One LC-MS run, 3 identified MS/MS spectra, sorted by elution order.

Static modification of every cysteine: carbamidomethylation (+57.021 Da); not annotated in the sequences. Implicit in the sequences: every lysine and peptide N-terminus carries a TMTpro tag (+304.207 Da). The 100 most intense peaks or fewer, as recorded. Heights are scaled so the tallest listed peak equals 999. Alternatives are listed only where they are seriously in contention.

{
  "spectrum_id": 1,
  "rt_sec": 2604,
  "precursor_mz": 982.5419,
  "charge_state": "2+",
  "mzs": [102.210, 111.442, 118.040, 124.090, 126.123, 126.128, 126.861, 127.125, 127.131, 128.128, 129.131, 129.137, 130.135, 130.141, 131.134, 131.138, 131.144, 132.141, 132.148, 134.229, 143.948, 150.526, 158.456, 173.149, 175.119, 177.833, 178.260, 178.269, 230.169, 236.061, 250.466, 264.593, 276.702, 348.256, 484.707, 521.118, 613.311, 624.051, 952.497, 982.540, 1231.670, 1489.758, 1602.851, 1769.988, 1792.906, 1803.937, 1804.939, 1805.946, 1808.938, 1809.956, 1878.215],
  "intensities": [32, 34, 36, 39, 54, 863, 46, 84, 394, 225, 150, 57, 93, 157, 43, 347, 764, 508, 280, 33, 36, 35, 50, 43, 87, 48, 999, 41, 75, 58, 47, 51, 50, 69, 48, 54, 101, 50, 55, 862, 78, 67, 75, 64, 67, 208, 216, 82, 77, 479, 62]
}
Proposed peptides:
  GLEEGKEYQFR 0.90
Modifications: only the fixed ones | Precursor error: +1.6 ppm | Bond coverage: 5 of 10 | Neutral mass: 1963.069 Da
Labelled peaks: 126.128 is reporter | 982.540 is parent(2+) | 131.144 is reporter | 132.141 is reporter | 127.131 is reporter | 131.138 is reporter | 132.148 is reporter | 128.128 is reporter | 130.141 is reporter | 129.131 is reporter | 613.311 is y4 | 130.135 is reporter | 175.119 is y1 | 127.125 is reporter | 1231.670 is y7 | 1602.851 is y10 | 1489.758 is y9 | 129.137 is reporter | 126.123 is reporter | 131.134 is reporter

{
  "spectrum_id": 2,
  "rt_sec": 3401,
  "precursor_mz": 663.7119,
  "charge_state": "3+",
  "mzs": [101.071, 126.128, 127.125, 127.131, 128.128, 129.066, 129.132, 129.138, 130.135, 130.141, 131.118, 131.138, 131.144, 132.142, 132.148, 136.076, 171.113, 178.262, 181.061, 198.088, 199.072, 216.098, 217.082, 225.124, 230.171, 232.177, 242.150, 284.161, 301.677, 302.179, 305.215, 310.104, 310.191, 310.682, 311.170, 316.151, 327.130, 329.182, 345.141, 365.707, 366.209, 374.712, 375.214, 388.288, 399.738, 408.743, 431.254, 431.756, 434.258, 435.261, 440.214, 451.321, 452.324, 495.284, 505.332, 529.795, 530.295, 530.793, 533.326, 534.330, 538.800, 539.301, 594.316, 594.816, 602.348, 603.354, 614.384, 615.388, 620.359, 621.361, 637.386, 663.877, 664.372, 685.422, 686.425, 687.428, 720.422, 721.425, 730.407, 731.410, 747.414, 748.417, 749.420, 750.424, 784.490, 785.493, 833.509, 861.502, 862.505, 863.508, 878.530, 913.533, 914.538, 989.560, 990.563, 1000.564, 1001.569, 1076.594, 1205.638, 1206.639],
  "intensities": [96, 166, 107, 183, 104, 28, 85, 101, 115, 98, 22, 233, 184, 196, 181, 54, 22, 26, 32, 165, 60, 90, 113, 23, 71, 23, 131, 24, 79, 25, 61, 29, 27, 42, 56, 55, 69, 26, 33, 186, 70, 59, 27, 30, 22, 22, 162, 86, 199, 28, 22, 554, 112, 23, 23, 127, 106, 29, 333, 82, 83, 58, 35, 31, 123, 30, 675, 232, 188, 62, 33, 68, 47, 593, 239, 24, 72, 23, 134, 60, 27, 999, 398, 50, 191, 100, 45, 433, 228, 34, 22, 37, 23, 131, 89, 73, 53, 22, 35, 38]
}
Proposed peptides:
  EVSQLQSEVAYK 0.99
Modifications: only the fixed ones | Precursor error: +3.2 ppm | Bond coverage: 11 of 11 | Neutral mass: 1988.114 Da
Labelled peaks: 748.417 is b4 | 614.384 is y2 | 685.422 is y3 | 451.321 is y1 | 861.502 is b5 | 749.420 is b4+i | 533.326 is b2 | 686.425 is y3+i | 131.138 is reporter | 615.388 is y2+i | 862.505 is b5+i | 434.258 is b1 | 132.142 is reporter | 784.490 is y4 | 620.359 is b3 | 131.144 is reporter | 127.131 is reporter | 132.148 is reporter | 126.128 is reporter | 198.088 is internal-SQ-18 | 730.407 is b4-18 | 242.150 is internal-QL | 989.560 is b6 | 602.348 is b3-18 | 130.135 is reporter | 217.082 is internal-SE | 452.324 is y1+i | 127.125 is reporter | 128.128 is reporter | 129.138 is reporter | 785.493 is y4+i | 130.141 is reporter | 101.071 is Imm-Q | 216.098 is internal-SQ | 990.563 is b6+i | 129.132 is reporter | 534.330 is b2+i | 1000.564 is y6 | 720.422 is a4 | 327.130 is internal-QSE-18 | 621.361 is b3+i | 305.215 is cleaved tag | 731.410 is b4-18+i | 199.072 is internal-SE-18 | 311.170 is internal-SQL-18 | 316.151 is internal-SEV | 136.076 is Imm-Y | 1001.569 is y6+i | 750.424 is b4+2i | 833.509 is a5 | 1206.639 is b8+i | 913.533 is y5 | 1205.638 is b8 | 863.508 is b5+2i | 345.141 is internal-QSE | 603.354 is b3-18+i | 435.261 is b1+i | 329.182 is internal-SQL | 687.428 is y3+2i | 721.425 is a4+i | 505.332 is a2 | 914.538 is y5+i | 1076.594 is b7 | 171.113 is internal-VA

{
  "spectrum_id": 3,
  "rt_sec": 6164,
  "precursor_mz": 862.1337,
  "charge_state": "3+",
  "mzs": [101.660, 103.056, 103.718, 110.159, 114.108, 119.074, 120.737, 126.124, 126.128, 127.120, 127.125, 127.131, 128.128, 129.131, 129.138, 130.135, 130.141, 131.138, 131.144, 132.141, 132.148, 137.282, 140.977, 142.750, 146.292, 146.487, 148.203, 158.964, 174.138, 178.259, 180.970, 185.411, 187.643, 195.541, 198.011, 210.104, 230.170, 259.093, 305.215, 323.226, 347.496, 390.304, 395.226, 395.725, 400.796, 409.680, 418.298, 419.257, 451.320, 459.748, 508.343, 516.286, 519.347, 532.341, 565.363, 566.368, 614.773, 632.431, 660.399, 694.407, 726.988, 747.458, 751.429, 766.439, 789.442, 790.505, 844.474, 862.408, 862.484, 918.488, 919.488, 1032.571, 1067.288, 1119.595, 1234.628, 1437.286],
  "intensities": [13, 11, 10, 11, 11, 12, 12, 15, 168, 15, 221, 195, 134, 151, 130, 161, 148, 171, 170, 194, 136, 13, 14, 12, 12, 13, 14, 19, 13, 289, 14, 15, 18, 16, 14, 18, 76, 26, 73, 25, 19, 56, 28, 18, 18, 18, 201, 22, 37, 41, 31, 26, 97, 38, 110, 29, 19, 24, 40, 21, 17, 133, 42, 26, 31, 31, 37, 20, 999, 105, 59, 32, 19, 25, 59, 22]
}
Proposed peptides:
  NLQEEISDLTDQVSLSGK 0.90
Modifications: only the fixed ones | Precursor error: -3.7 ppm | Bond coverage: 7 of 17 | Neutral mass: 2583.379 Da
Labelled peaks: 127.125 is reporter | 127.131 is reporter | 132.141 is reporter | 131.138 is reporter | 131.144 is reporter | 126.128 is reporter | 130.135 is reporter | 129.131 is reporter | 130.141 is reporter | 132.148 is reporter | 128.128 is reporter | 129.138 is reporter | 918.488 is b5 | 305.215 is cleaved tag | 919.488 is b5+i | 660.399 is b3 | 532.341 is b2 | 451.320 is y1 | 789.442 is b4 | 508.343 is y2 | 419.257 is b1 | 127.120 is reporter | 126.124 is reporter

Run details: The sample was prepared from Mus musculus. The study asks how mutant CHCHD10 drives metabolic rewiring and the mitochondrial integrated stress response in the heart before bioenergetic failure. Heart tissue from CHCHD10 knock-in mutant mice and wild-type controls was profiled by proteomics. Conditions of this sample: material: heart. Proteins were cut into peptides with trypsin. Instrument used: Orbitrap Fusion Lumos. Fragmentation used: HCD.